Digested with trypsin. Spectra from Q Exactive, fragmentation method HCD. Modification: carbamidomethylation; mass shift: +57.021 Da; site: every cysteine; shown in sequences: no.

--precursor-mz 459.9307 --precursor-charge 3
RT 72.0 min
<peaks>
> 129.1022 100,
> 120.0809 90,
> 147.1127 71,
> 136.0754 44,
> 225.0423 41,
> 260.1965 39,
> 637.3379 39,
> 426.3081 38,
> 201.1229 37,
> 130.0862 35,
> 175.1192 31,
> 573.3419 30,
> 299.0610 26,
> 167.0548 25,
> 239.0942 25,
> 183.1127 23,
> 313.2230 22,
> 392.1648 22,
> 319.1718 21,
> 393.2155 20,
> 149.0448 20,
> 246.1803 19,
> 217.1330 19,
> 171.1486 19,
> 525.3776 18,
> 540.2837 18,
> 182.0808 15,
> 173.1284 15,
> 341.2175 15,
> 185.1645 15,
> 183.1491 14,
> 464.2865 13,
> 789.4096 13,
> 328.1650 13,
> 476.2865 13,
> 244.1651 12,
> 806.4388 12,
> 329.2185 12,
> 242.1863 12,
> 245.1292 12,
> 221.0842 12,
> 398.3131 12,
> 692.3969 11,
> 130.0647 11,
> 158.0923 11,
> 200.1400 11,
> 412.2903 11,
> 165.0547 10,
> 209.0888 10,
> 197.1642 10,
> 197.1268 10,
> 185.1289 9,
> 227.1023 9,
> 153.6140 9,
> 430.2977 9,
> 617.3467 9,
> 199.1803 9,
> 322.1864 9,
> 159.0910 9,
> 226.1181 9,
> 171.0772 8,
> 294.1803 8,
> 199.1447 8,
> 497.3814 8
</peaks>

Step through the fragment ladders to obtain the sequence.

The precursor has m/z 459.9307 and charge 3+, which gives a neutral mass of 1376.770 Da.

Beginning at water plus a proton (19.018), read the y ions from the C-terminus:
y1 147.1127: +128.0949 = K
y2 246.1803: +99.0676 = V
y3 393.2155: +147.0352 = M(+15.99)
y4 540.2837: +147.0682 = F
y5 637.3379: +97.0542 = P
From the final y ion to the whole peptide (MH+): 740.44 = an unread stretch

For the b series, read from the N-terminus and start from a proton (1.007):
b2 200.1400: +199.1327 = a mass that would fit A + K
b3 313.2230: +113.0830 = L/I
b4 426.3081: +113.0851 = L/I
b5 525.3776: +99.0695 = V

b 525.3776 plus y 637.3379 differs from the neutral mass plus two protons by 216.07 = a mass that would fit D + T, or E + S

Reading, N- to C-terminus: <gap 199.1327>LLV<gap 216.07>PFM[+15.9949]VK (unresolved stretches are given as masses). Leu and Ile weigh the same, so both are written L.

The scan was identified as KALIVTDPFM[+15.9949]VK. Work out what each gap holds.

KA accounts for the 199.1327 gap (calc. 199.132).
TD accounts for the 216.07 gap (calc. 216.075).
Calculated mass 1376.774 Da; observed 1376.770 Da.

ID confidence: 99%
Fragment ions: 129.1022 y1-H2O; 120.0809 imm(F); 147.1127 y1; 637.3379 y5; 426.3081 b4; 130.0862 y1-NH3; 573.3419 y5-CH4SO; 183.1127 b2-NH3; 313.2230 b3; 392.1648 internal PFM[+15.9949]; 319.1718 y5++; 393.2155 y3; 246.1803 y2; 525.3776 b5; 540.2837 y4; 789.4096 y7-CH4SO; 476.2865 y4-CH4SO; 329.2185 y3-CH4SO; 398.3131 a4; 200.1400 b2; 497.3814 a5